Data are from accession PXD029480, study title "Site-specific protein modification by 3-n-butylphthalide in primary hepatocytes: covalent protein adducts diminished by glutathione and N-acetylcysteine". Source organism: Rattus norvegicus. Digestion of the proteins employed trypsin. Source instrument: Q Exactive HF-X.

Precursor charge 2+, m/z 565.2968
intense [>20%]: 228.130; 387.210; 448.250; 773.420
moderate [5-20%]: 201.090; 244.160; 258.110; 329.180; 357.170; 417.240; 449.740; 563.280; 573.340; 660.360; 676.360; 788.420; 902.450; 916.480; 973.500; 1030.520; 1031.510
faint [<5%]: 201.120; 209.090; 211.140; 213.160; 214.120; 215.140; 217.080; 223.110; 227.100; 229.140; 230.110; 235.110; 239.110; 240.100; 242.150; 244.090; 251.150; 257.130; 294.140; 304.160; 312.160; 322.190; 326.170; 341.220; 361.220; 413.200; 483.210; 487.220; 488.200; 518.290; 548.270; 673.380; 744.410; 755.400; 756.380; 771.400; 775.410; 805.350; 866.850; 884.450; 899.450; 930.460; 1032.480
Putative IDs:
  VGAEPLDSSVR: 99%
Mods: none | Chemical formula: C47H80N14O18 | Theoretical neutral mass: 1128.5775 Da | Backbone bonds with an ion: 8 of 10 | Organism: Rattus norvegicus | Neutral mass: 1128.579 Da | Specificity: one end was not made by the enzyme | Residues whose order the peaks leave open: S9-R11
Ions assigned: 361.220 -> y3, 448.250 -> y4, 563.280 -> y5, 676.360 -> y6, 773.420 -> y7, 387.210 -> y7^2+, 902.450 -> y8, 973.500 -> y9, 1030.520 -> y10, 228.130 -> b3, 357.170 -> b4, 755.400 -> y7-18, 756.380 -> y7-17, 884.450 -> y8-18, 329.180 -> a4, 209.090 -> int(EP-18), 227.100 -> int(EP), 258.110 -> int(GAE), 326.170 -> int(PLD), 413.200 -> int(PLDS)